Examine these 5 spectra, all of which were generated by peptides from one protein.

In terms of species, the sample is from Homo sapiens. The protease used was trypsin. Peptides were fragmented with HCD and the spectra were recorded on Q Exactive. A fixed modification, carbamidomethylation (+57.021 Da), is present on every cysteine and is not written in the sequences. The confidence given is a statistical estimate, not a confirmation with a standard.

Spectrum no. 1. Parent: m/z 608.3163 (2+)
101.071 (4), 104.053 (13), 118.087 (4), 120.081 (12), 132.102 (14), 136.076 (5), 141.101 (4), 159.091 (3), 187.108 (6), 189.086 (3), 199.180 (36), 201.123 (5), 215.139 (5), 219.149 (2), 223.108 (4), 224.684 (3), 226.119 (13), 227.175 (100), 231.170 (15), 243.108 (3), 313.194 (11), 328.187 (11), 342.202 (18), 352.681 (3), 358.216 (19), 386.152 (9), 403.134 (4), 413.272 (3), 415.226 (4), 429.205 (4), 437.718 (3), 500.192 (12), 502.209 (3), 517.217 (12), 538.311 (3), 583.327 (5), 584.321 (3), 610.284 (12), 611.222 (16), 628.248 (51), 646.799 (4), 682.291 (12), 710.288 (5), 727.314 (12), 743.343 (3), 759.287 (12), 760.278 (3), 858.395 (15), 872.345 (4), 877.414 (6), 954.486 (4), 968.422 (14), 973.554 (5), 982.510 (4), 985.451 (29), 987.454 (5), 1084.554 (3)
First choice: LLMPQCNQVL (0.99)
Explained peaks: 101.071 -> Imm-Q | 104.053 -> Imm-M | 132.102 -> y1 | 199.180 -> a2 | 226.119 -> PQ internal | 227.175 -> b2 | 231.170 -> y2 | 243.108 -> NQ internal | 342.202 -> y3-NH3 | 358.216 -> b3 | 386.152 -> PQC internal | 500.192 -> PQCN internal | 502.209 -> CNQV internal | 583.327 -> b5 | 628.248 -> PQCNQ internal | 727.314 -> PQCNQV internal | 985.451 -> b8

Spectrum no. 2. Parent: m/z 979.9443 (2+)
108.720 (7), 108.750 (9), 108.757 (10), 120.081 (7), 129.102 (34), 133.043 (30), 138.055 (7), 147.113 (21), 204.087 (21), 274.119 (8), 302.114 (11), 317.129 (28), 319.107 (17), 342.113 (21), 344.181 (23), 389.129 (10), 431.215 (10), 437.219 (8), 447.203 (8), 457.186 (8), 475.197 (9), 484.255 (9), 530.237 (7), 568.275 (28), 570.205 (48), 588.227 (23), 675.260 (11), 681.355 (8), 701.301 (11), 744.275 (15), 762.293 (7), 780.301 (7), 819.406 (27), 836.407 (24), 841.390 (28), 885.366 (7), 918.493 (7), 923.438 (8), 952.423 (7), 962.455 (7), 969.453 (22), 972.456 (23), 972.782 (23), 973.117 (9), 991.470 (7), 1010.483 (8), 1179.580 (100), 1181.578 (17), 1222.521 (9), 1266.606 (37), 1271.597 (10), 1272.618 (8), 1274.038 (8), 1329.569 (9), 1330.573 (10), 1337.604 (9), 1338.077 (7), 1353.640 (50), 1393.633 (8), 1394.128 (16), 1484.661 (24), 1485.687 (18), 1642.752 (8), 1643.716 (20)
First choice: GVCGTMSSPLQCIHSPDL (0.99)
Explained peaks: 129.102 -> a2 | 133.043 -> Imm-C(cam) | 274.119 -> CI internal | 317.129 -> b3 | 319.107 -> CGT internal | 344.181 -> y3 | 431.215 -> y4 | 447.203 -> a5 | 457.186 -> b5-H2O | 475.197 -> b5 | 568.275 -> y5 | 588.227 -> b6-H2O | 675.260 -> b7-H2O | 681.355 -> y6 | 762.293 -> b8-H2O | 780.301 -> b8 | 841.390 -> y7 | 952.423 -> y8-NH3 | 969.453 -> y8 | 1179.580 -> y10 | 1266.606 -> y11 | 1353.640 -> y12 | 1484.661 -> y13 | 1642.752 -> y15

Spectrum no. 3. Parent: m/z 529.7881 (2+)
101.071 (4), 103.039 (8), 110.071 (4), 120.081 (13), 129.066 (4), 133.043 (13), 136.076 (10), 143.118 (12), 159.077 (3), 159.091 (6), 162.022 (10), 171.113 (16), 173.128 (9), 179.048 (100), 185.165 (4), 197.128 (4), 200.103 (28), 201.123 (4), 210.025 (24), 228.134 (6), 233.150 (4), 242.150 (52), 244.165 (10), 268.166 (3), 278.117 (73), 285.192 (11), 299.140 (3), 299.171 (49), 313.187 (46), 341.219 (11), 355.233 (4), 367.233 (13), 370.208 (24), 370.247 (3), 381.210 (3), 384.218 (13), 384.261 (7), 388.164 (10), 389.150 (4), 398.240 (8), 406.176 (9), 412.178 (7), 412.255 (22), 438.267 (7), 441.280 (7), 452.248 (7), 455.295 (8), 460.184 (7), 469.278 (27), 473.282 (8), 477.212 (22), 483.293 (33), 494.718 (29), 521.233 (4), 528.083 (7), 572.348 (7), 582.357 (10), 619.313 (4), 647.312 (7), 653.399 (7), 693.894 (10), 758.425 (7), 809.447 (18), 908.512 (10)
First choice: GALAVAVAQVC (0.99)
Explained peaks: 101.071 -> a2 | 129.066 -> b2 | 133.043 -> Imm-C(cam) | 143.118 -> AV-CO internal | 171.113 -> AV internal | 179.048 -> y1 | 200.103 -> AQ internal | 228.134 -> QV internal | 242.150 -> b3 | 278.117 -> y2 | 285.192 -> a4 | 299.171 -> VAQ internal | 313.187 -> b4 | 341.219 -> AVAV internal | 355.233 -> ALAV internal | 370.208 -> AVAQ internal | 384.261 -> a5 | 388.164 -> y3-H2O | 389.150 -> y3-NH3 | 398.240 -> VAQV internal | 406.176 -> y3 | 412.255 -> b5 | 455.295 -> a6 | 460.184 -> y4-NH3 | 477.212 -> y4 | 483.293 -> b6 | 582.357 -> b7 | 647.312 -> y6 | 653.399 -> b8

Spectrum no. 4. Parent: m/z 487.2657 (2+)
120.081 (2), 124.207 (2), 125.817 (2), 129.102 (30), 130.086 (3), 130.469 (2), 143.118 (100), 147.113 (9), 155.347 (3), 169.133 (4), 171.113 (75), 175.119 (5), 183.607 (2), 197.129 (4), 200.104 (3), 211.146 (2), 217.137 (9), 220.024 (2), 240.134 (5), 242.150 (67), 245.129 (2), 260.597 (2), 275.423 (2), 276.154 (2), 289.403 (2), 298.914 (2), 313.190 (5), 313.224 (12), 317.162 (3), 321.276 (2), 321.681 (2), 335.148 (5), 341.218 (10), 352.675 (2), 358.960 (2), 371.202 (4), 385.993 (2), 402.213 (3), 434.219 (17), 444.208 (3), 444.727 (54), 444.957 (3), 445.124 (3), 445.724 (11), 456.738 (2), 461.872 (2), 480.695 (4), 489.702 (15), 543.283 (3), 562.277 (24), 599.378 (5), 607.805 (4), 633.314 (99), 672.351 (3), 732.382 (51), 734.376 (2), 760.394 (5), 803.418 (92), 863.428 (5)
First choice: AVAVAQVCR (0.99)
Explained peaks: 143.118 -> a2 | 171.113 -> b2 | 175.119 -> y1 | 200.104 -> AQ internal | 242.150 -> b3 | 313.224 -> a4 | 317.162 -> y5 2+ | 335.148 -> y2 | 341.218 -> b4 | 402.213 -> y7 2+ | 434.219 -> y3 | 562.277 -> y4 | 633.314 -> y5 | 732.382 -> y6 | 803.418 -> y7

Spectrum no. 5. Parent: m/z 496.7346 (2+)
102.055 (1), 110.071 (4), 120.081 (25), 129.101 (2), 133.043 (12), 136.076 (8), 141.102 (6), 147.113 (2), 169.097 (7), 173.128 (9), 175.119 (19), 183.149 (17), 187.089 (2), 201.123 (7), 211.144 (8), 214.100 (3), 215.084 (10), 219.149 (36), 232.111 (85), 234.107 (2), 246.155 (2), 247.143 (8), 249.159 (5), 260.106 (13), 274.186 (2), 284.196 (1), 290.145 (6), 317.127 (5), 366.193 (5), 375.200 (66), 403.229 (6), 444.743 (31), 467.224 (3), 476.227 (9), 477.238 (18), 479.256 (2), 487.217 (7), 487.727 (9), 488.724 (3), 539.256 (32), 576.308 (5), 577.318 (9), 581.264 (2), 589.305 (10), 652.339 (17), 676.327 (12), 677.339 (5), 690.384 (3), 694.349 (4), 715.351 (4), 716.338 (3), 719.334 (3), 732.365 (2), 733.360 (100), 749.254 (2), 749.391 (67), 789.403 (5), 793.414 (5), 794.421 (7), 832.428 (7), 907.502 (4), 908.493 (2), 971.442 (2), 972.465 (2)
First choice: CVGSWLDR (0.99)
Explained peaks: 133.043 -> a1 | 175.119 -> y1 | 232.111 -> a2 | 260.106 -> b2 | 290.145 -> y2 | 317.127 -> b3 | 403.229 -> y3 | 487.727 -> precursor-H2O 2+ | 589.305 -> y4 | 715.351 -> y6-H2O | 716.338 -> y6-NH3 | 733.360 -> y6 | 832.428 -> y7

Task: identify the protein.
Pulmonary surfactant-associated protein B (SFTPB, P07988).

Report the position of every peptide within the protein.
LLMPQCNQVL (107-116), GALAVAVAQVC (225-235), AVAVAQVCR (228-236), CVGSWLDR (325-332), GVCGTMSSPLQCIHSPDL (364-381).

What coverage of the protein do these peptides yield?
48 of 381 amino acid residues (13%).